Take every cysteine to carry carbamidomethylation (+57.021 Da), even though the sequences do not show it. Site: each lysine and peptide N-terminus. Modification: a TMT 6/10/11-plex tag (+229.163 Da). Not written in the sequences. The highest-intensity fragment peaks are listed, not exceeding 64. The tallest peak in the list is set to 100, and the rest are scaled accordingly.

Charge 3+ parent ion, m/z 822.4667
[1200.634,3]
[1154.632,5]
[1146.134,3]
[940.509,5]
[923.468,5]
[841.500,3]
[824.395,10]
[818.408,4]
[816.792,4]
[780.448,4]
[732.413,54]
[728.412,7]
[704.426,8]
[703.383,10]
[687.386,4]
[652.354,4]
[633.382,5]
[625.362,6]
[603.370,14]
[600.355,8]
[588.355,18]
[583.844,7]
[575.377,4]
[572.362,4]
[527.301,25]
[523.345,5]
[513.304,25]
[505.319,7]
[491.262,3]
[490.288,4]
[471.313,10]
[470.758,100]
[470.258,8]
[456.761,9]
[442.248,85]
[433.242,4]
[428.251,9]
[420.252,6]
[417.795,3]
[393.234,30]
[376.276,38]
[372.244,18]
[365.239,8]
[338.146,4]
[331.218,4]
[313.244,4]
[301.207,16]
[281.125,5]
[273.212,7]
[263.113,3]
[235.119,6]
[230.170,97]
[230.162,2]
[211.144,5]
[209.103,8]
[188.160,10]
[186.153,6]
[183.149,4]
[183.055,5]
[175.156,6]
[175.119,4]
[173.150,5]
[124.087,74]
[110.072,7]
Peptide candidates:
1. AAVEQLTEEQKNE(+14.02)FK | 40%
2. something unlisted | 60%
Measured neutral mass: 2464.378 Da
Peak assignments: y1 +K 376.276, y2 +F 523.345, y4 +NE(+14.02) 780.448, y6^2 +QK 633.382, b1 +A 301.207, b2 +A 372.244, b3 +V 471.313, b4 +E 600.355, b5 +Q 728.412, b6 +L 841.500, b9 +TEE 1200.634, a1 273.212, a4 572.362, prec-17^3 816.792, cleaved tag 230.170

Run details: The sample originates from Mus musculus. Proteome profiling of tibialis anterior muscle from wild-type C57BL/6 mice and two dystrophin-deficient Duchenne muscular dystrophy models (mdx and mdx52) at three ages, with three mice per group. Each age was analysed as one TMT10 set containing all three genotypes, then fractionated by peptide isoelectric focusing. Experimental condition: strain: C57BL/6 background; material: tibialis anterior muscle; health: mixed: healthy and Duchenne muscular dystrophy models; time: 16 weeks of age; multiplexed genotypes: wild type, mdx, mdx52 (3 mice each); fraction: IEF fraction 69. Proteins were cut into peptides with trypsin. Mass spectrometer: Q Exactive. Fragmentation method: HCD.